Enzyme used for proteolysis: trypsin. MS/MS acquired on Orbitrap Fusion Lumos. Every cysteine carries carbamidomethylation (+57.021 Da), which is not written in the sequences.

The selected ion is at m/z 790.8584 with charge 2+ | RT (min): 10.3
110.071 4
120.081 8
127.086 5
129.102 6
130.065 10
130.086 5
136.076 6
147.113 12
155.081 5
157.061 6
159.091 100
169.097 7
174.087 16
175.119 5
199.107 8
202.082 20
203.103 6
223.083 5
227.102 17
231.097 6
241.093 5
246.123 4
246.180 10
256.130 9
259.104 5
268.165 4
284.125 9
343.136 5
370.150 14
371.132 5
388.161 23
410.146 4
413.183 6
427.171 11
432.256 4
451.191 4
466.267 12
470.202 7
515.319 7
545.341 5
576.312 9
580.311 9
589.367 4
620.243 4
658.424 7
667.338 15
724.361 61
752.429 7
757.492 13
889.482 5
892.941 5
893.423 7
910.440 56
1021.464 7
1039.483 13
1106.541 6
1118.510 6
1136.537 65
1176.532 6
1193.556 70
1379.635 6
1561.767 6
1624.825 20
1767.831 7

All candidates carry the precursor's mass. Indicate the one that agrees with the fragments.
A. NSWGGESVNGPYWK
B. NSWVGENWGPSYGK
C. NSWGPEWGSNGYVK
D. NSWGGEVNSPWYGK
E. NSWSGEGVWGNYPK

Best fit: C

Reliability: confident
What each peak is: {"W immonium": 159.09, "y11": 1193.56, "y10": 1136.54, "y7": 724.36, "y8": 910.44, "b3": 388.16, "b2": 202.08, "internal PE": 227.10, "a2": 174.09, "y6": 667.34, "b3-H2O": 370.15, "y9": 1039.48, "y1": 147.11, "y4": 466.27, "b4-H2O": 427.17, "y2": 246.18, "y5": 580.31, "internal GPE": 284.13, "internal PE-CO": 199.11, "y9-H2O": 1021.46, "internal WGPE": 470.20, "y1-H2O": 129.10, "Y immonium": 136.08, "internal PEW": 413.18, "y12": 1379.64, "y11-NH3": 1176.53, "internal GSN-H2O": 241.09, "internal GP": 155.08, "b3-NH3": 371.13, "y1-NH3": 130.09, "internal GSN": 259.10, "internal GP-CO": 127.09}